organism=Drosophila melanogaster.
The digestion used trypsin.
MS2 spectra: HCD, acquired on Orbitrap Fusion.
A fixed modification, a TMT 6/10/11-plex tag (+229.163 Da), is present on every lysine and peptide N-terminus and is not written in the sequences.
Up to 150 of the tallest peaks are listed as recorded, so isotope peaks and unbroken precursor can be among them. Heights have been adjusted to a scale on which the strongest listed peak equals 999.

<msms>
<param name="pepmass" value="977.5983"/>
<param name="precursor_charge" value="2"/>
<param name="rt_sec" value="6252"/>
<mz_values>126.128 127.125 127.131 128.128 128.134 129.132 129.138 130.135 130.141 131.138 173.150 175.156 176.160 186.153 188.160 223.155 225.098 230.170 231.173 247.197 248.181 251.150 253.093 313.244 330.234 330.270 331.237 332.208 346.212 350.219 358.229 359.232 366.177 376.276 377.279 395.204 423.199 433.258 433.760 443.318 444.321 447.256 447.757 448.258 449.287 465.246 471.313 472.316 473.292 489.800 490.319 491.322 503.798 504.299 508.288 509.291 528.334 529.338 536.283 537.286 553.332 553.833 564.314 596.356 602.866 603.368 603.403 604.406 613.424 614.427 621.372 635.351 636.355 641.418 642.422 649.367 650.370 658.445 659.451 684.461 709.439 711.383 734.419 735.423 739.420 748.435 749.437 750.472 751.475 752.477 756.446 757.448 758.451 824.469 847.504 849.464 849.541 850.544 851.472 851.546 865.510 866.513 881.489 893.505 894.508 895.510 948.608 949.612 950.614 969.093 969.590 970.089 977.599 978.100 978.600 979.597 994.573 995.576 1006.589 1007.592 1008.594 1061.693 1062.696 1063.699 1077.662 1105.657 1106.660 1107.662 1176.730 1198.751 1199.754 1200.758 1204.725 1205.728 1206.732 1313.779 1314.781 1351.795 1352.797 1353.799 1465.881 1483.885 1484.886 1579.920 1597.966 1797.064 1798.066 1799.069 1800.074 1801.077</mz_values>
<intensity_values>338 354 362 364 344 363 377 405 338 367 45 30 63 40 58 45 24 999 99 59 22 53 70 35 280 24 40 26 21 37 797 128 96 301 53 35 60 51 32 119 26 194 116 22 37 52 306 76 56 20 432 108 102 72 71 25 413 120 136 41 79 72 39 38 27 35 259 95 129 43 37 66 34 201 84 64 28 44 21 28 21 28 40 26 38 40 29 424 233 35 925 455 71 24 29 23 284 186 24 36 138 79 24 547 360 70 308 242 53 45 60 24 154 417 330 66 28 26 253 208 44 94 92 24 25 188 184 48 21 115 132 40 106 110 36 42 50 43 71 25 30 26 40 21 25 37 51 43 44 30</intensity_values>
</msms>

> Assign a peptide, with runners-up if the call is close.
QIGIDHIVVFINK (prob. 0.99)

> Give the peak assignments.
126.128 reporter ion, 127.125 reporter ion, 127.131 reporter ion, 128.128 reporter ion, 128.134 reporter ion, 129.132 reporter ion, 129.138 reporter ion, 130.135 reporter ion, 130.141 reporter ion, 131.138 reporter ion, 223.155 internal HI-CO, 225.098 internal DH-CO, 230.170 whole tag, 231.173 whole tag+i, 251.150 internal HI, 253.093 internal DH, 330.234 a(1), 331.237 a(1)+i, 346.212 internal VVF, 350.219 internal HIV, 358.229 b(1), 359.232 b(1)+i, 366.177 internal IDH, 376.276 y(1), 377.279 y(1)+i, 423.199 internal GIDH, 443.318 a(2), 444.321 a(2)+i, 447.256 b(6)(2+), 447.757 b(6)(2+)+i, 448.258 b(6)(2+)+2i, 449.287 internal HIVV, 465.246 internal DHIV, 471.313 b(2), 472.316 b(2)+i, 473.292 y(2)-NH3, 490.319 y(2), 491.322 y(2)+i, 503.798 b(7)(2+), 504.299 b(7)(2+)+i, 528.334 b(3), 529.338 b(3)+i, 553.332 b(8)(2+), 553.833 b(8)(2+)+i, 602.866 b(9)(2+), 603.368 b(9)(2+)+i, 603.403 y(3), 604.406 y(3)+i, 613.424 a(4), 614.427 a(4)+i, 641.418 b(4), 642.422 b(4)+i, 739.420 b(5)-NH3, 750.472 y(4), 751.475 y(4)+i, 752.477 y(4)+2i, 756.446 b(5), 757.448 b(5)+i, 758.451 b(5)+2i, 849.541 y(5), 850.544 y(5)+i, 851.546 y(5)+2i, 865.510 a(6), 866.513 a(6)+i, 893.505 b(6), 894.508 b(6)+i, 895.510 b(6)+2i, 948.608 y(6), 949.612 y(6)+i, 950.614 y(6)+2i, 969.093 precursor-NH3(2+), 969.590 precursor-NH3(2+)+i, 970.089 precursor-NH3(2+)+2i, 977.599 precursor(2+), 978.600 a(7), 979.597 a(7)+i, 1006.589 b(7), 1007.592 b(7)+i, 1008.594 b(7)+2i, 1061.693 y(7), 1062.696 y(7)+i, 1063.699 y(7)+2i, 1077.662 a(8), 1105.657 b(8), 1106.660 b(8)+i, 1107.662 b(8)+2i, 1176.730 a(9), 1198.751 y(8), 1199.754 y(8)+i, 1200.758 y(8)+2i, 1204.725 b(9), 1205.728 b(9)+i, 1206.732 b(9)+2i, 1313.779 y(9), 1314.781 y(9)+i, 1351.795 b(10), 1352.797 b(10)+i, 1353.799 b(10)+2i, 1465.881 y(11)-H2O, 1483.885 y(11), 1484.886 y(11)+i

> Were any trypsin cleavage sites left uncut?
The peptide contains none.